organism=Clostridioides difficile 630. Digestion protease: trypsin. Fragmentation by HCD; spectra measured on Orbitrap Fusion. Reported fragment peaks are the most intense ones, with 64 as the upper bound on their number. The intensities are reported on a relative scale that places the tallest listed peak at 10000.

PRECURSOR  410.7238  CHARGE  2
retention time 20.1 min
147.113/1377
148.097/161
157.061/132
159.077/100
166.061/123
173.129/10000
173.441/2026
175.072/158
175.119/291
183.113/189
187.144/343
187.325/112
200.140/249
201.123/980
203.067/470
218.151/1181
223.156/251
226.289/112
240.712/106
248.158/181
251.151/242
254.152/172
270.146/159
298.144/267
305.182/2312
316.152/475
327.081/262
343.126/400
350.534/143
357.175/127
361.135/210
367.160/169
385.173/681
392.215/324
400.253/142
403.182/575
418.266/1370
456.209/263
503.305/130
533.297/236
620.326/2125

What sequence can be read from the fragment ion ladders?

The 2+ precursor ion, m/z 410.7238, has neutral mass 819.433 Da.

y ladder (C-terminus first), start = water + proton (19.018):
y1 147.113: +128.095 = K
y2 218.151: +71.038 = A
y3 305.182: +87.031 = S
y4 418.266: +113.084 = L/I
y5 533.297: +115.031 = D
y6 620.326: +87.029 = S
Spacing between the final y ion and MH+: 200.11 = possibly L/I + S, or T + V

With a proton (1.007) as the starting point, the b ladder from the N-terminus reads:
b2 201.123: +200.116 = possibly L/I + S, or T + V
b4 403.182: +202.059 = possibly A + M, or C + V, or D + S

Together the steps give [200.116]SDLSAK, with each open stretch written as its mass. L stands for leucine or isoleucine, which have the same mass.

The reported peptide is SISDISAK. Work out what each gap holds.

SI weighs 200.116, for the gap of 200.116.
Calculated mass 819.434 Da; observed 819.433 Da.

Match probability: 99%
Peak assignments: 147.113 -> y1 | 218.151 -> y2 | 305.182 -> y3 | 418.266 -> y4 | 533.297 -> y5 | 620.326 -> y6 | 201.123 -> b2 | 403.182 -> b4 | 200.140 -> y2-18 | 400.253 -> y4-18 | 183.113 -> b2-18 | 270.146 -> b3-18 | 385.173 -> b4-18 | 173.129 -> a2 | 159.077 -> internal SA | 175.072 -> internal SD-28 | 203.067 -> internal SD | 316.152 -> internal ISD